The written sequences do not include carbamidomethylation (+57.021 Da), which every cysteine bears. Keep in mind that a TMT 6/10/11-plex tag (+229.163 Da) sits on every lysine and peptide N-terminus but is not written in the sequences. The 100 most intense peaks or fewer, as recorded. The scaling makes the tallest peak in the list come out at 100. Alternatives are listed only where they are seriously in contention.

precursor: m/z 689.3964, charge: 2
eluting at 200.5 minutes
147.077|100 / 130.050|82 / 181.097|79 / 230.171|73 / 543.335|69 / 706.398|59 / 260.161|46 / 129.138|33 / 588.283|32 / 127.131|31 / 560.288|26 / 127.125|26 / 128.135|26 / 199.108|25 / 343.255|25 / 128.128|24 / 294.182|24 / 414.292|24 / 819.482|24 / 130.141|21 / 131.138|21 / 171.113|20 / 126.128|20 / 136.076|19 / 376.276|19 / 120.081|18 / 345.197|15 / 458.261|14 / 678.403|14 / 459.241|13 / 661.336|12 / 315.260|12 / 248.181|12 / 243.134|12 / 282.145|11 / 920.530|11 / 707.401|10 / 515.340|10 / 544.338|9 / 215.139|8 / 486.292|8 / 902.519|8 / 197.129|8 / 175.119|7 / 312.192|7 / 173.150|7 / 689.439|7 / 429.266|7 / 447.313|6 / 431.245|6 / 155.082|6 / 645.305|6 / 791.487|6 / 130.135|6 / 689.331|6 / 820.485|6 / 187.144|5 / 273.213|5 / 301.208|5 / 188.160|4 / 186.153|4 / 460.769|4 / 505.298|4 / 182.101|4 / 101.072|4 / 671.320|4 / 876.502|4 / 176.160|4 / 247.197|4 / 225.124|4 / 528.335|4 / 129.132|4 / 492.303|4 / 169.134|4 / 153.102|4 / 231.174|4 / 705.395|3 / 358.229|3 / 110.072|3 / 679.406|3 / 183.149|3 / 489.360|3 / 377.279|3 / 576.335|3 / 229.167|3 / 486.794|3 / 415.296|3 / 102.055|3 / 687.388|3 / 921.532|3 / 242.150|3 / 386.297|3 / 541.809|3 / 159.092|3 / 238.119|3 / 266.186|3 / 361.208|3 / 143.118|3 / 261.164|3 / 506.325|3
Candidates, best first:
- LAEYLTPTLQ - 0.99
Modified residues: only the fixed ones; Chemical formula: C61[13C]4H105N12[15N]O19; Cleavages seen: 9 of 9; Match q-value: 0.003; Specificity: one end was not made by the enzyme; Residues the ladder does not order: none
Peak labels: 101.072: imm Q, 102.055: imm E, 126.128: reporter, 127.125: reporter, 127.131: reporter, 128.128: reporter, 128.135: reporter, 129.132: reporter, 129.138: reporter, 130.135: reporter, 130.141: reporter, 131.138: reporter, 136.076: imm Y, 147.077: y1, 171.113: internal TP-CO, 181.097: internal TP-H2O, 182.101: internal TP-H2O isotope, 187.144: internal LT-CO, 197.129: internal LT-H2O, 199.108: internal TP, 215.139: internal LT, 230.171: whole tag, 231.174: whole tag isotope, 242.150: y2-H2O, 243.134: y2-NH3, 260.161: y2, 261.164: y2 isotope, 294.182: internal LTP-H2O, 312.192: internal LTP, 315.260: a1, 343.255: b1, 361.208: y3, 386.297: a2, 414.292: b2, 415.296: b2 isotope, 458.261: y4, 515.340: a3, 543.335: b3, 544.338: b3 isotope, 678.403: a4, 679.406: a4 isotope, 706.398: b4, 707.401: b4 isotope, 791.487: a5, 819.482: b5, 820.485: b5 isotope, 902.519: b6-H2O, 920.530: b6, 921.532: b6 isotope

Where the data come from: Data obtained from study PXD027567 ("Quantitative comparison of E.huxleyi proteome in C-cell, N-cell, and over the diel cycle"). The specimen is from Emiliania huxleyi. The proteins underwent trypsin digestion. Acquired on Q Exactive HF with HCD.